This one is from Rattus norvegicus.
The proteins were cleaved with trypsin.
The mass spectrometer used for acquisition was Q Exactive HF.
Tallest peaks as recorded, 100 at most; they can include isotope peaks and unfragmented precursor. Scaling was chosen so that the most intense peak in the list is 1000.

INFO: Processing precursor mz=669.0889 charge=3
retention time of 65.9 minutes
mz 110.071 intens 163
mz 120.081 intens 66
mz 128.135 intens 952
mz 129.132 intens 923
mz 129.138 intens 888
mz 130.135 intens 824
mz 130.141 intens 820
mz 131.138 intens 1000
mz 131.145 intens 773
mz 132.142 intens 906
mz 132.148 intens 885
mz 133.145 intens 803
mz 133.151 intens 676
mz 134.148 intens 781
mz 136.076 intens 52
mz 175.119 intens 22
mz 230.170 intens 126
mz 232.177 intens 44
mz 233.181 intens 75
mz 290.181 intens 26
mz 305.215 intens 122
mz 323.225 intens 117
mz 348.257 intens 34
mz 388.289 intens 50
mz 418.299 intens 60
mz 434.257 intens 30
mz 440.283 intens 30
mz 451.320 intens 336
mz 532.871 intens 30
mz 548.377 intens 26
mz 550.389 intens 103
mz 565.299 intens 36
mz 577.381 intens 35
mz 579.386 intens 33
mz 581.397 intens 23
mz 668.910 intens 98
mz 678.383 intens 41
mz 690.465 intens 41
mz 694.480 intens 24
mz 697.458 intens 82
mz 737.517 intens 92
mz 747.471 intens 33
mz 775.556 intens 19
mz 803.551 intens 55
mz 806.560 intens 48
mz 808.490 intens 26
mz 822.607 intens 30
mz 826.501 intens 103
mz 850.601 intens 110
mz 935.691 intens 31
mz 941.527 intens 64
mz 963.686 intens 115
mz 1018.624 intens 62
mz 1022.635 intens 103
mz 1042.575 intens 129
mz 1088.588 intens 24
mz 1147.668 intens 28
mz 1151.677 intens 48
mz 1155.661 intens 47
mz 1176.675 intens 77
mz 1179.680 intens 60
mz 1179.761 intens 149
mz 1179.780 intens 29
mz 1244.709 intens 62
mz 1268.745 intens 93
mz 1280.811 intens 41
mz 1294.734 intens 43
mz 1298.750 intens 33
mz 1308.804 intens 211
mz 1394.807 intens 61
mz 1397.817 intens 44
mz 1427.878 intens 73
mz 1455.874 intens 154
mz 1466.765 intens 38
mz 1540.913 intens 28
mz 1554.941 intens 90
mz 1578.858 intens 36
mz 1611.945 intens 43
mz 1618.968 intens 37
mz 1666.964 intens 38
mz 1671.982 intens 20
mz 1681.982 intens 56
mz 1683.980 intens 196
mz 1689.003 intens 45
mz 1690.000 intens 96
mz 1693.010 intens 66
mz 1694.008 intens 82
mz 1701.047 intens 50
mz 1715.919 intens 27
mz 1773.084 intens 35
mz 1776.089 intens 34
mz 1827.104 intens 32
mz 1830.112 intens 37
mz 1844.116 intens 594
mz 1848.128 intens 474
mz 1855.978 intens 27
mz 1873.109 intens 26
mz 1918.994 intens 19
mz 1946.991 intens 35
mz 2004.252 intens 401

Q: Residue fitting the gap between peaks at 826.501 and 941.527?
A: The gap amounts to 115.026; the matching residue is aspartate (D) at residue mass 115.027.

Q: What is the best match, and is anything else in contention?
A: (+304.21)-K(+304.21)LITDEFVK(+304.21) [confident, 99%]

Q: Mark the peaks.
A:
131.138	tag reporter
128.135	tag reporter
129.132	tag reporter
132.142	tag reporter
129.138	tag reporter
132.148	tag reporter
130.135	tag reporter
130.141	tag reporter
133.145	tag reporter
134.148	tag reporter
131.145	tag reporter
133.151	tag reporter
451.320	y1
1308.804	b6
1455.874	b7
1179.761	b5
1042.575	y6
305.215	intact tag
963.686	b3
850.601	b2
826.501	y4
550.389	y2
1268.745	y8
737.517	b1
1554.941	b8
697.458	y3
1427.878	a7
120.081	Imm-F
941.527	y5
1155.661	y7
1280.811	a6
935.691	a3
822.607	a2
532.871	b4²⁺
808.490	y4-H2O

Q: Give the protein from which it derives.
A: Trophinin (AABR07037520.1, M0R5Z6), residues 561 to 569; it is shared, with other genes numbering 2.

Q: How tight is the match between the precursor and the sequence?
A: Compared with the calculated m/z (669.0886), the error amounts to +0.4 ppm.

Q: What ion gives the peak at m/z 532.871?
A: m/z 532.871 corresponds to b4²⁺, i.e. the first 4 residues (KLIT), charge 2+.